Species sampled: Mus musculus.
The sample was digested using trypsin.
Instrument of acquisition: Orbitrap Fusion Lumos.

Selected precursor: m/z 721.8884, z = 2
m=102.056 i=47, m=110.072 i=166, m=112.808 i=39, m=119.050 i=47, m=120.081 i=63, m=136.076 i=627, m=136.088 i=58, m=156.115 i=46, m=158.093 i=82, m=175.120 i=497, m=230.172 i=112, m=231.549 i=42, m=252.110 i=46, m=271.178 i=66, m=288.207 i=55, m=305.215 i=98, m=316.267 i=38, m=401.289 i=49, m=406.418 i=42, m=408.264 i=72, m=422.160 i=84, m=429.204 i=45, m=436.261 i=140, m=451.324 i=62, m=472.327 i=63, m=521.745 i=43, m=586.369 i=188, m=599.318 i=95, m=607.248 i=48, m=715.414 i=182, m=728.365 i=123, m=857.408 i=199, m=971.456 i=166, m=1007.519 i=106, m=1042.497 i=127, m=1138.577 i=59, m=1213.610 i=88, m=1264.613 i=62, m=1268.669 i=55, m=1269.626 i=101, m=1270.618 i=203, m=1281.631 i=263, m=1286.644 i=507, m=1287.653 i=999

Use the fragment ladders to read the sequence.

With m/z 721.8884 and charge 2+, the precursor has a neutral mass of 1441.762 Da.

y series, reading in from the C-terminus, initial value water plus a proton (19.018):
y1 175.120: +156.102 = R
y2 288.207: +113.087 = L/I
y3 401.289: +113.082 = L/I
y4 472.327: +71.038 = A
y5 586.369: +114.042 = N
y6 715.414: +129.045 = E
y8 1007.519: +292.105 = a gap consistent with E + Y
What is left from the last y ion to MH+: 435.25 = M with the terminal +304.21

The b ions, taken from the N-terminus, build up from a proton (1.007):
b1 436.261: +435.254 = M with the terminal +304.21
b2 599.318: +163.057 = Y
b3 728.365: +129.047 = E
b4 857.408: +129.043 = E
b5 971.456: +114.048 = N
b6 1042.497: +71.041 = A
b8 1268.669: +226.172 = a mass that would fit L/I + L/I
Difference between MH+ less water and the last b ion: 156.09 = R

Answer: the peptide is (+304.21)-MYEENALLR, with calculated mass 1441.756 Da. Note that the steps do not separate L from I.

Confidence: 99%
Peak labels:
m/z 175.120: y1
m/z 288.207: y2
m/z 401.289: y3
m/z 472.327: y4
m/z 586.369: y5
m/z 715.414: y6
m/z 1007.519: y8
m/z 436.261: b1
m/z 599.318: b2
m/z 728.365: b3
m/z 857.408: b4
m/z 971.456: b5
m/z 1042.497: b6
m/z 1268.669: b8
m/z 158.093: y1-17
m/z 271.178: y2-17
m/z 408.264: a1
m/z 422.160: internal YEE
m/z 102.056: immonium E
m/z 136.076: immonium Y
m/z 305.215: intact tag